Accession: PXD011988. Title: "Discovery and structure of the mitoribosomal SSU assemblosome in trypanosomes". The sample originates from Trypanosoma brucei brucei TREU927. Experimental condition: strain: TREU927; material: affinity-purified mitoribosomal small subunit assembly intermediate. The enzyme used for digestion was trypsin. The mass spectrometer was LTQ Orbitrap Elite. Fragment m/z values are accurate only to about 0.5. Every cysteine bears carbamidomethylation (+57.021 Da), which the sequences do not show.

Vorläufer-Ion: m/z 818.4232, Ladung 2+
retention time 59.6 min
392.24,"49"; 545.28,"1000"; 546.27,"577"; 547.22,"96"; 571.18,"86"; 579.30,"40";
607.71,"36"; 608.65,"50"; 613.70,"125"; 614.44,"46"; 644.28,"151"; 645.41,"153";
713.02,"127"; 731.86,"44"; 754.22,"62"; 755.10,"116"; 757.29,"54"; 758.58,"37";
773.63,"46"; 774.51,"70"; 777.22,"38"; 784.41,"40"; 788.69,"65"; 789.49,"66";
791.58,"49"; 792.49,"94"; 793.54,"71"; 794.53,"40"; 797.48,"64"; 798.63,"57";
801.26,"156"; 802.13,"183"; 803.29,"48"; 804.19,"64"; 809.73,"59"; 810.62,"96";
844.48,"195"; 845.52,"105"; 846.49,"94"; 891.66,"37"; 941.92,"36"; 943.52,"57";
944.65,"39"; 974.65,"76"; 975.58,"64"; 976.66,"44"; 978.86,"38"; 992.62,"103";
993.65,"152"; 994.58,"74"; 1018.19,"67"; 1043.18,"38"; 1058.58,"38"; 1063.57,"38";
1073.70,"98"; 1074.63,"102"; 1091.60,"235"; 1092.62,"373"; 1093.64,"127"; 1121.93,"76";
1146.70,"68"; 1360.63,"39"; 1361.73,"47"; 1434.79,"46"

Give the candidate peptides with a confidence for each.
YLDVSDVSLVPLCR
Certainty: near certain, 99%

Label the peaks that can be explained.
ion	m/z
y(4)	545.28
y(5)	644.28
y(6)	757.29
y(7)	844.48
y(8)	943.52
y(9)	1058.58
b(3)	392.24
b(7)	792.49
b(9)	992.62
b(10)	1091.60
b(7)-H2O	774.51
b(10)-H2O	1073.70
a(10)	1063.57
y(7) iso1	845.52
y(8) iso1	944.65

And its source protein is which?
C3H1-type domain-containing protein (Tb07.27E10.130, Q57ZJ1), residues 122 to 135.

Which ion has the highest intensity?
The peak at m/z 545.28 comes from y(4), that is, the last 4 residues (PLCR), charge 1+.

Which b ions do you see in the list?
b3, b7, b9 and b10.

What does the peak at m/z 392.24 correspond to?
The ion at m/z 392.24 is b(3), corresponding to the first 3 residues (YLD), charge 1+.